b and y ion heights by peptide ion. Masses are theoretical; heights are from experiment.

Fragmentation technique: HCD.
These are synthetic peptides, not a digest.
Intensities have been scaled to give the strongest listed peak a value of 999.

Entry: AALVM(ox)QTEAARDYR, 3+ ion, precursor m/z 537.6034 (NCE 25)
143.0815=120 <b(2)+>
175.1190=10 <y(1)+>
256.1656=260 <b(3)+>
338.1823=290 <y(2)+>
355.2340=60 <b(4)+>
376.1959=20 <y(6)++>
440.7172=20 <y(7)++>
453.2092=40 <y(3)+>
491.2411=110 <y(8)++>
502.2694=20 <b(5)+>
555.2703=170 <y(9)++>
628.7880=999 <y(10)++>
630.3279=130 <b(6)+>
637.3139=30 <b(12)++>
678.3223=819 <y(11)++>
734.8643=440 <y(12)++>
770.3828=50 <y(13)++>

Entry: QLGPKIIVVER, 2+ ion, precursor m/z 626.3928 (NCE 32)
175.1190=707 <y(1)+>
242.1499=195 <b(2)+>
299.1714=122 <b(3)+>
304.1616=97 <y(2)+>
403.2299=122 <y(3)+>
428.7844=49 <y(7)++>
477.3108=195 <y(8)++>
502.2984=341 <y(4)+>
505.8215=682 <y(9)++>
562.3635=317 <y(10)++>
615.3824=999 <y(5)+>
637.4032=49 <b(6)+>
728.4665=682 <y(6)+>
750.4872=49 <b(7)+>
856.5615=146 <y(7)+>
953.6143=414 <y(8)+>
1010.6357=975 <y(9)+>
1077.6666=73 <b(10)+>
1123.7197=24 <y(10)+>

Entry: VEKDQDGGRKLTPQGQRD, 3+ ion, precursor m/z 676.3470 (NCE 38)
134.0448=120 <y(1)+>
229.1183=150 <b(2)+>
350.6723=130 <y(6)++>
472.2402=90 <b(4)+>
475.2259=100 <y(4)+>
603.2845=70 <y(5)+>
656.8577=999 <y(12)++>
664.3519=60 <b(12)++>
700.3373=509 <y(6)+>
714.3711=310 <y(13)++>
778.4004=809 <y(14)++>
801.3849=150 <y(7)+>
835.9139=989 <y(15)++>
899.9614=519 <y(16)++>
914.4690=80 <y(8)+>
964.4827=130 <y(17)++>

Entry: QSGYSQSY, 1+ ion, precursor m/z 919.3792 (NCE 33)
182.0812=410 <y(1)+>
216.0979=999 <b(2)+>
269.1132=60 <y(2)+>
273.1194=60 <b(3)+>
397.1718=210 <y(3)+>
436.1827=460 <b(4)+>
523.2147=450 <b(5)+>
651.2733=120 <b(6)+>
704.2886=60 <y(6)+>

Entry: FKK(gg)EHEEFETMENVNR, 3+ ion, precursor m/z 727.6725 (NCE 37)
175.1190=450 <y(1)+>
289.1619=120 <y(2)+>
388.2303=160 <y(3)+>
457.2299=200 <b(6)++>
502.2732=609 <y(4)+>
521.7513=310 <b(7)++>
595.2855=120 <b(8)++>
631.3158=999 <y(5)+>
762.3563=839 <y(6)+>
784.4100=170 <b(5)+>
863.4040=999 <y(7)+>
913.4526=120 <b(6)+>
953.4234=130 <y(14)++>
992.4466=619 <y(8)+>
1042.4952=160 <b(7)+>
1139.5150=450 <y(9)+>
1268.5576=190 <y(10)+>
1397.6002=120 <y(11)+>

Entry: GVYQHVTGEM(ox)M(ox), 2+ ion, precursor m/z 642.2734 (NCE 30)
157.0972=170 <b(2)+>
166.0532=999 <y(1)+>
313.0887=839 <y(2)+>
320.1605=80 <b(3)+>
486.2327=40 <b(9)++>
499.1527=190 <y(4)+>
564.2285=70 <y(9)++>
585.2780=280 <b(5)+>
600.2004=190 <y(5)+>
684.3464=480 <b(6)+>
699.2688=40 <y(6)+>
785.3940=350 <b(7)+>
836.3277=130 <y(7)+>
842.4155=130 <b(8)+>
971.4581=500 <b(9)+>
1118.4935=240 <b(10)+>
1127.4496=150 <y(9)+>

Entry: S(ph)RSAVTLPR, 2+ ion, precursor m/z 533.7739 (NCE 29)
175.1190=190 <y(1)+>
272.1717=130 <y(2)+>
324.1068=60 <b(2)+>
385.2558=50 <y(3)+>
450.2747=999 <y(8)++>
486.3035=190 <y(4)+>
585.3719=130 <y(5)+>
656.4090=200 <y(6)+>
743.4410=450 <y(7)+>
795.3760=60 <b(7)+>

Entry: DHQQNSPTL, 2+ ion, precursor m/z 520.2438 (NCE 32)
132.1019=330 <y(1)+>
233.1496=250 <y(2)+>
253.0931=659 <b(2)+>
255.1088=10 <b(4)++>
312.1302=90 <b(5)++>
330.2024=689 <y(3)+>
355.6463=320 <b(6)++>
381.1517=509 <b(3)+>
404.1726=40 <b(7)++>
417.2344=80 <y(4)+>
454.6965=50 <b(8)++>
509.2103=410 <b(4)+>
623.2532=509 <b(5)+>
710.2852=999 <b(6)+>
807.3380=30 <b(7)+>
908.3857=120 <b(8)+>

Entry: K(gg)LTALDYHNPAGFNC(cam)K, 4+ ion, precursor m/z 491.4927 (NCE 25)
147.1128=30 <y(1)+>
229.1421=10 <b(3)++>
284.6310=20 <y(4)++>
307.1435=40 <y(2)+>
313.1418=20 <y(5)++>
356.2292=90 <b(2)+>
390.8683=10 <b(9)+++>
397.1867=30 <y(7)++>
421.1864=110 <y(3)+>
457.2769=70 <b(3)+>
522.7376=40 <y(9)++>
528.3140=200 <b(4)+>
528.7773=50 <b(8)++>
568.2548=50 <y(4)+>
585.7988=999 <b(9)++>
604.2693=90 <y(10)++>
625.2762=649 <y(5)+>
634.3251=70 <b(10)++>
641.3981=10 <b(5)+>
661.7828=300 <y(11)++>
669.8437=20 <b(11)++>
696.3134=20 <y(6)+>
698.3544=30 <b(12)++>
718.3248=180 <y(12)++>
753.8433=130 <y(13)++>
793.3661=100 <y(7)+>
804.3672=20 <y(14)++>
907.4091=40 <y(8)+>